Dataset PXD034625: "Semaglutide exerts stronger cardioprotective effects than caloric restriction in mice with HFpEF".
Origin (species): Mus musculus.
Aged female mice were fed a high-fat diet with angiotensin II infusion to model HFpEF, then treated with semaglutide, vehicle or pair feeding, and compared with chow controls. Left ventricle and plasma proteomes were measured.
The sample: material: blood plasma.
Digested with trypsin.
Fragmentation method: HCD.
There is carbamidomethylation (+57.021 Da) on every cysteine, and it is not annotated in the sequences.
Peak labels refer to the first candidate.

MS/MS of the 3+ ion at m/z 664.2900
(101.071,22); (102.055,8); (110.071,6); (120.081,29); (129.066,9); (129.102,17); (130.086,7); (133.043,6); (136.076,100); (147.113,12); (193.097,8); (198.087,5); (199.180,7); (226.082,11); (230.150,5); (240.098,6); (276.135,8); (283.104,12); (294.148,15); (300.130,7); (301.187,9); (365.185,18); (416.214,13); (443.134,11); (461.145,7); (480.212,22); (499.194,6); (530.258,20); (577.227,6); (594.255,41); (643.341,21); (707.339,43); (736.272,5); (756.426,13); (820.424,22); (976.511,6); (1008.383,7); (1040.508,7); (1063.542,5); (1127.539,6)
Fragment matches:
147.113 y1
294.148 y2
365.185 y3
480.212 y4
594.255 y5
707.339 y6
820.424 y7
1040.508 y9
1127.539 y10
461.145 b4
736.272 b6
1008.383 b9
129.102 y1-H2O
130.086 y1-NH3
230.150 y2-CH4SO
301.187 y3-CH4SO
416.214 y4-CH4SO
530.258 y5-CH4SO
577.227 y5-NH3
643.341 y6-CH4SO
756.426 y7-CH4SO
976.511 y9-CH4SO
1063.542 y10-CH4SO
226.082 b2-H2O
283.104 b3-H2O
443.134 b4-H2O
102.055 a1
276.135 internal FQ
101.071 imm. Q
120.081 imm. F
133.043 imm. C(cam)
136.076 imm. Y
Top candidate: ENGCFQQSGYLLNN[Deamidated]AM[Oxidation]K
P(correct): 95%
Mods: deamidation on N14 and oxidation on M16
Formula: C83H127N23O30S2
Mass error: -4.0 ppm
Organism: Mus musculus
Precursor neutral mass: 1989.848 Da